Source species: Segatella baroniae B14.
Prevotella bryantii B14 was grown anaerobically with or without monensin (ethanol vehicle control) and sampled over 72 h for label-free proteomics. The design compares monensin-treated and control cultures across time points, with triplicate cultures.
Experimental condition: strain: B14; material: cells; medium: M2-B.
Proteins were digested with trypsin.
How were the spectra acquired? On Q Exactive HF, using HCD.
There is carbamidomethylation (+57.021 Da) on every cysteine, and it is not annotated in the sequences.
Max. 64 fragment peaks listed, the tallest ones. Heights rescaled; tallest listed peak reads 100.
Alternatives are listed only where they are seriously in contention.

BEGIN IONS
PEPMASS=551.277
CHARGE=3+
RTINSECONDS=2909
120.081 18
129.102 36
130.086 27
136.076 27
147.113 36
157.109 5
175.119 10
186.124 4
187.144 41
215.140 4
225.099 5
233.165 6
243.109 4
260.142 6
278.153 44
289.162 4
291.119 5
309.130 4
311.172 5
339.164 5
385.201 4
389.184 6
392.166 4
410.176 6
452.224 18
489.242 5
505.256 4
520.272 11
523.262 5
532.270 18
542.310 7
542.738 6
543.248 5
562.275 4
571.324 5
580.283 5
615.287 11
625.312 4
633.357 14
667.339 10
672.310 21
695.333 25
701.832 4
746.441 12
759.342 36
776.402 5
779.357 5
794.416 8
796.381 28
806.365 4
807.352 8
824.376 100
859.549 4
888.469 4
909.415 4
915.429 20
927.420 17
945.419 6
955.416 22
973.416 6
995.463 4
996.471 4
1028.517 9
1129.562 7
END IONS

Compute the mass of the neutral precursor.
1650.809 Da; that is (m/z − 1.00728) times 3.

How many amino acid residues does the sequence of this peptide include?
15 residues.

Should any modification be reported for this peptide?
No, there is none to report.

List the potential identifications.
TIGNHTLGVSGYYNR - 99%

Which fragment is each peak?
175.119 = y1; 289.162 = y2; 452.224 = y3; 615.287 = y4; 672.310 = y5; 759.342 = y6; 915.429 = y8; 1028.517 = y9; 1129.562 = y10; 215.140 = b2; 523.262 = b5; 794.416 = b8; 157.109 = y1-H2O; 505.256 = b5-H2O; 776.402 = b8-H2O; 187.144 = a2; 309.130 = internal GNH; 410.176 = internal GNHT; 136.076 = immonium Y

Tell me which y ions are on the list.
y1, y2, y3, y4, y5, y6, y8, y9 and y10.

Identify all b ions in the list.
b2, b5 and b8.

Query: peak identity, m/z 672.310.
m/z: 672.310 | Ion: y5 | Description: the last 5 residues (GYYNR), charge 1+